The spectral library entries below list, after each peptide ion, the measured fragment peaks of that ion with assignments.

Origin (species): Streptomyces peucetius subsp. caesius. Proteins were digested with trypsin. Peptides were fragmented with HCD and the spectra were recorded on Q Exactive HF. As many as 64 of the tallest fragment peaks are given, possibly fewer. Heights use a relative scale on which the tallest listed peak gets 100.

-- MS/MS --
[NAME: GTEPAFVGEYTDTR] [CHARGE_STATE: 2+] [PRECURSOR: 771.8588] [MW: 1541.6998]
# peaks
- 110.071/9
- 113.072/5
- 120.081/17 immonium F
- 129.103/6
- 136.076/7 immonium Y
- 141.066/25 b2-H2O
- 141.102/25 PA-CO internal
- 143.118/5
- 158.093/5 y1-NH3
- 159.077/7 b2
- 169.097/48 PA internal
- 171.113/7
- 175.119/14 y1
- 186.123/10
- 191.118/5 AF-CO internal
- 199.181/3
- 200.104/3
- 209.092/3 EP-H2O internal
- 213.087/3 TE-H2O internal
- 215.138/4
- 219.113/3 AF internal
- 219.149/9
- 224.149/4
- 224.174/4
- 226.119/4
- 227.102/11 EP internal
- 231.097/5 TE internal
- 232.141/5
- 252.135/4
- 259.141/4 y2-NH3
- 270.109/14 b3-H2O
- 276.167/81 y2
- 297.156/4
- 301.511/4
- 316.165/38 PAF internal
- 387.242/12
- 399.203/8
- 415.235/9 PAFV internal
- 427.195/7
- 428.264/3
- 438.199/5 b5-H2O
- 492.244/6 y4
- 499.297/5
- 527.283/4
- 585.263/4 b6-H2O
- 601.282/4
- 628.301/9 y11++
- 655.305/20 y5
- 700.360/4
- 735.875/7
- 736.374/10
- 743.411/8
- 784.354/10 y6
- 812.465/4
- 841.368/100 y7
- 841.553/4
- 940.434/58 y8
- 942.461/6
- 980.426/4
- 1039.577/4
- 1087.506/39 y9
- 1114.528/3
- 1158.548/20 y10
- 1255.601/38 y11
Confidence in the match: high

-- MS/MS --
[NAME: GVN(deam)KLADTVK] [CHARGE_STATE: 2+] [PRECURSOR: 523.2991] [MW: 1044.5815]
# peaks
- 84.045/3
- 84.081/19 immonium K-NH3
- 86.097/16 immonium L/I
- 87.056/3
- 87.080/3
- 102.055/4
- 110.072/3
- 112.087/11
- 115.087/3
- 116.071/3
- 120.081/6
- 129.103/100 a2
- 130.087/16 y1-NH3
- 133.061/9
- 136.076/4
- 147.113/22 y1
- 157.097/10 b2
- 158.092/5
- 159.077/5 AD-CO internal
- 173.056/7
- 173.129/3
- 175.119/33
- 177.102/3
- 187.072/4 AD internal
- 190.082/4
- 198.124/8
- 226.119/12
- 244.129/16 a3
- 246.181/5 y2
- 253.166/5
- 270.192/3
- 271.177/3
- 278.113/4
- 288.203/54
- 347.229/10 y3
- 359.240/4
- 387.739/4 y7++
- 391.142/7
- 401.204/2 LADT internal
- 430.277/9
- 436.249/6 y8-H2O++
- 445.254/16 y8++
- 462.254/4 y4
- 462.681/4
- 466.260/20
- 471.193/4
- 471.686/3
- 495.339/3
- 500.284/7
- 514.281/4
- 514.781/4 precursor-NH3++
- 515.270/3
- 533.293/12 y5
- 543.280/3
- 642.326/3
- 646.378/25 y6
- 685.359/4
- 743.394/3
- 757.348/25
- 774.469/4 y7
- 775.357/3
- 871.480/4 y8-H2O
- 872.447/3
- 889.499/14 y8
Confidence in the match: high